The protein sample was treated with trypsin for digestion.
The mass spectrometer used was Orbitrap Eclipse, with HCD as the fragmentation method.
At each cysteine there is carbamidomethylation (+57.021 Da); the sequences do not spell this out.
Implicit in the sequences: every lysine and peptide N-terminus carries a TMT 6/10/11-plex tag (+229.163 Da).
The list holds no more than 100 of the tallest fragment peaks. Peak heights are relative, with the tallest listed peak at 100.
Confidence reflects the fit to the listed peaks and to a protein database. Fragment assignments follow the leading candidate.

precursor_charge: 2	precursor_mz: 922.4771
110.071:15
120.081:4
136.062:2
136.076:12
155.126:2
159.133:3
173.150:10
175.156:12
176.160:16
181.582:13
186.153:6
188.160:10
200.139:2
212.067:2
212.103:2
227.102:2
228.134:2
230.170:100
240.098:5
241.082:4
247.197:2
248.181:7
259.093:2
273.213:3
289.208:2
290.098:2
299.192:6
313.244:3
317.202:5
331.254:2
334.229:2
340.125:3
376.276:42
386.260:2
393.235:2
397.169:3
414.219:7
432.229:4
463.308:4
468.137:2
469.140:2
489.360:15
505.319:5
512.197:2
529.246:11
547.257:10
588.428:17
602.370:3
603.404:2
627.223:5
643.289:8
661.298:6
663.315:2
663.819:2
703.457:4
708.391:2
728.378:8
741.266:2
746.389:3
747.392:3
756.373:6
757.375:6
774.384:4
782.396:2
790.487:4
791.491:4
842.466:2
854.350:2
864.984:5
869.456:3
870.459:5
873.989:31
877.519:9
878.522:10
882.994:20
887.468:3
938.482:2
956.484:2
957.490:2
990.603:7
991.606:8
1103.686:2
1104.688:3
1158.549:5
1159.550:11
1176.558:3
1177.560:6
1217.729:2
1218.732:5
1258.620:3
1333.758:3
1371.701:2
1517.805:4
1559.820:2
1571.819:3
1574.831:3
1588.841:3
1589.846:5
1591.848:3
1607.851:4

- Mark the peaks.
  intact tag at 230.170, SSD internal at 290.098, y1 at 376.276, b1 at 397.169, b2-H3PO4 at 414.219, y2 at 489.360, b2 at 512.197, b3-H3PO4 at 529.246, y3 at 588.428, b3 at 627.223, b4-H3PO4 at 643.289, y4 at 703.457, b4 at 741.266, b5-H3PO4 at 756.373, y5 at 790.487, b5 at 854.350, b6-H3PO4 at 869.456, y6 at 877.519, b7-H3PO4 at 956.484, b7-H3PO4 iso1 at 957.490, y7 at 990.603, y8 at 1103.686, b9-H3PO4 at 1158.549, y9 at 1217.729

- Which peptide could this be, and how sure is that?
  S(ph)DDNILSSDVLK [almost certain, 99%]

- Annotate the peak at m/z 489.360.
  Ion y2 is the peak at m/z 489.360: the last 2 residues (LK), charge 1+.